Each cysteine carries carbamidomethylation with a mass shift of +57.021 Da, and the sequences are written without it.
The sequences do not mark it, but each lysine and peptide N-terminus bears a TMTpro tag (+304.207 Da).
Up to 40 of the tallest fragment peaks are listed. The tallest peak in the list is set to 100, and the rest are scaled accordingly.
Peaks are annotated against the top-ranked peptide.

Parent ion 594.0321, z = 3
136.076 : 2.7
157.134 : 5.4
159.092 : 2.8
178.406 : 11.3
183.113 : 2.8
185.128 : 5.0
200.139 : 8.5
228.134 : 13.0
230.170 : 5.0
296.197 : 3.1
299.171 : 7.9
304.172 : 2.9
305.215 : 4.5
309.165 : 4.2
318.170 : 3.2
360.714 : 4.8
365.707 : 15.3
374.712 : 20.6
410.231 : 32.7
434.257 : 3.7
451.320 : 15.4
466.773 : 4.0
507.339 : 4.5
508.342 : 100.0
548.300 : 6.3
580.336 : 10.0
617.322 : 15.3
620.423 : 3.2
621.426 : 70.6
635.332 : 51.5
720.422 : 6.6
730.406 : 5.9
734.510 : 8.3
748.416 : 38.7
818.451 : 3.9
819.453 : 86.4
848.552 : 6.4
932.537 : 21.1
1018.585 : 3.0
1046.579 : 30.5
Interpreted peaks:
508.34  y2
819.45  b5
621.43  y3
635.33  b3
748.42  b4
1046.58  b7
932.54  b6
451.32  y1
617.32  b3-H2O
228.13  internal-LN
200.14  internal-LN-CO
734.51  y4
299.17  internal-ALN
720.42  a4
848.55  y5
548.30  b2
730.41  b4-H2O
157.13  internal-IA-CO
185.13  internal-IA
305.22  intact tag
434.26  b1
1018.59  a7
Top candidate: ENSIALNILGK (prob. 99%)
Modifications: only the fixed ones
Formula: C67[13C]14H140N16[15N]4O23
Explained intensity: 79%
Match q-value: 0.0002
From protein: Outer dynein arm-docking complex subunit 2 (ODAD2, Q5T2S8)
Residues: 146-156
Protein's organism: Homo sapiens

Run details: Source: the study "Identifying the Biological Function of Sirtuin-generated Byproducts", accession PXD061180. Source organism: Homo sapiens. Experimental condition: strain: HCT116; material: cell lysate; extract: soluble fraction after 48-58 °C heat gradient; multiplexed treatments: water control, O-acetyl-ADP-ribose, ADP-ribose, nicotinamide, NAD, AMP (1 mM each). Proteins were subjected to digestion with trypsin. Run on Orbitrap Fusion Lumos, fragmented with HCD.